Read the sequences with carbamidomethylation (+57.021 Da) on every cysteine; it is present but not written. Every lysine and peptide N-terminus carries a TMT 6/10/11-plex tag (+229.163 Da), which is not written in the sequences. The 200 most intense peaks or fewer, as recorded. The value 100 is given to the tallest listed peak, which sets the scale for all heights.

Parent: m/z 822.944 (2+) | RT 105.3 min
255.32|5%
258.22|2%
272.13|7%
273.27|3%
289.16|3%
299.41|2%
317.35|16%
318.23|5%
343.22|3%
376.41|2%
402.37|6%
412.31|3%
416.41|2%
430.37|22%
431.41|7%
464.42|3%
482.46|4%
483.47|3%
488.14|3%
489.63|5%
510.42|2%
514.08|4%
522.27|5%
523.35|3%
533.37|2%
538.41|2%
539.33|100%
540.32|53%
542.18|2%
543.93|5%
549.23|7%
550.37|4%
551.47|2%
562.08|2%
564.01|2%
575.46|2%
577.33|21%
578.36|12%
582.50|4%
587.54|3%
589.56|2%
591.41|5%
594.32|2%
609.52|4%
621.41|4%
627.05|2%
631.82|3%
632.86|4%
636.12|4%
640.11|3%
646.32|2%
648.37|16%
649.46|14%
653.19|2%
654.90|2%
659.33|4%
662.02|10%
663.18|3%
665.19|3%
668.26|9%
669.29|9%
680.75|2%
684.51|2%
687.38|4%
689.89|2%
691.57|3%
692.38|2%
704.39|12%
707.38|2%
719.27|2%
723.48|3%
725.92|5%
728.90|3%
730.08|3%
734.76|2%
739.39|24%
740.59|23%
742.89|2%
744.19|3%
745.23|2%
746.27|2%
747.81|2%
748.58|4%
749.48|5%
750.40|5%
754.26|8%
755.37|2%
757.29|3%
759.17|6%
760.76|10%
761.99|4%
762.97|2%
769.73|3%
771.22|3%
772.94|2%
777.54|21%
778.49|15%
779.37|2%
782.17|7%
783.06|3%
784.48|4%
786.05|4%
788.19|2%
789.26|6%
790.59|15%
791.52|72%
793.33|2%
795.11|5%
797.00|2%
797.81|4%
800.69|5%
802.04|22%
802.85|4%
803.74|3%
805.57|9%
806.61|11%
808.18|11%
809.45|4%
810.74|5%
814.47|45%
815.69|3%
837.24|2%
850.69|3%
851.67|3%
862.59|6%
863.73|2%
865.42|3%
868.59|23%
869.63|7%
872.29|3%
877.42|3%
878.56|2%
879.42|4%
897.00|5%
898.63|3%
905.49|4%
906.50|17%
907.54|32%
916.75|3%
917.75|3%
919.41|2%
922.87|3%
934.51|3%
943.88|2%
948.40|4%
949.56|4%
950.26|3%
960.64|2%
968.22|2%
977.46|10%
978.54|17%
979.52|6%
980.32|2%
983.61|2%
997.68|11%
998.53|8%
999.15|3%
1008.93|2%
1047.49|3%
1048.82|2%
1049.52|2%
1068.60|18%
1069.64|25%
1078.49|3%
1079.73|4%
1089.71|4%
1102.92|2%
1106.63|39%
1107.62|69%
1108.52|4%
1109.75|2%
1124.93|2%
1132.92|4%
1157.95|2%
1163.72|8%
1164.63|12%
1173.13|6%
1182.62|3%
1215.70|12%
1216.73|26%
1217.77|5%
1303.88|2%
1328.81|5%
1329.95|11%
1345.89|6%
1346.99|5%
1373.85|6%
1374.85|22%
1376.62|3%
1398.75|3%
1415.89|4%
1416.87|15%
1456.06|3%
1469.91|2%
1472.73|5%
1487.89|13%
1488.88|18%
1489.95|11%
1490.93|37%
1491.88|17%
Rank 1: SLFAEEAEGPIPR (very high, 99%)
Modified residues: only the fixed ones
Explained intensity: 27%
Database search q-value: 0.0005
Source protein: Glucose-6-phosphate 1-dehydrogenase (PAPYR_3263, A0ABQ8UN60)
Protein's organism: Paratrimastix pyriformis
Specificity: one end was not made by the enzyme
Order taken from the database: P10-I11, P12-R13
Fragment assignments: y4 at 482.46; y5 at 539.33; y6 at 668.26; y7 at 739.39; y8 at 868.59; y9 at 997.68; y10 at 1068.60; y11 at 1215.70; y12 at 1328.81; b1 at 317.35; b2 at 430.37; b3 at 577.33; b4 at 648.37; b5 at 777.54; b6 at 906.50; b7 at 977.46; b8 at 1106.63; b9 at 1163.72; b11 at 1373.85; b2-H2O at 412.31; a2 at 402.37; a5 at 749.48; b2 13C at 431.41; y8 13C at 869.63; y9 13C at 998.53

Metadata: Origin (species): Paratrimastix pyriformis. Experimental condition: material: cells; tmt channels: differential centrifugation subcellular fractions (LOPIT). The peptides result from digestion with trypsin. MS2 spectra: CID, acquired on Orbitrap Fusion. MS2 resolution: low (0.5 m/z tolerance).